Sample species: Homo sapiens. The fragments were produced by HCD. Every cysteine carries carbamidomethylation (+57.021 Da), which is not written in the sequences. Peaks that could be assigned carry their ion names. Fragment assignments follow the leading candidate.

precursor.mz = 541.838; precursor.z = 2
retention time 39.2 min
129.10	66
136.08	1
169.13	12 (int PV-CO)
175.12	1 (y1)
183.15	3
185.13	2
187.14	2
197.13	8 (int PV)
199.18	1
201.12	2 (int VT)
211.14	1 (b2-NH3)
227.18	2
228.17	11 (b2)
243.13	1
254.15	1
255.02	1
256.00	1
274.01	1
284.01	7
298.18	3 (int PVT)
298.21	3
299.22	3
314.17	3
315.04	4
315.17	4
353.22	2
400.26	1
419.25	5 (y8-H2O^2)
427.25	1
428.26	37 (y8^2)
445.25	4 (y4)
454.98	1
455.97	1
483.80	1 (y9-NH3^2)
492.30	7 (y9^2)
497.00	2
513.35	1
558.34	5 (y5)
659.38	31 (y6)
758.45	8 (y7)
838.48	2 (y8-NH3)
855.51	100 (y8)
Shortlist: {"VKPVTINVGR": "99%"}
Formula: C48H87N15O13
Calculated mass: 1081.6608 Da
Backbone bonds with an ion: 7 of 9
Source protein: Probable ATP-dependent RNA helicase DDX41 (DDX41, Q9UJV9)
Location: 391-400
Organism: Homo sapiens
Residues whose order the peaks leave open: N7-G9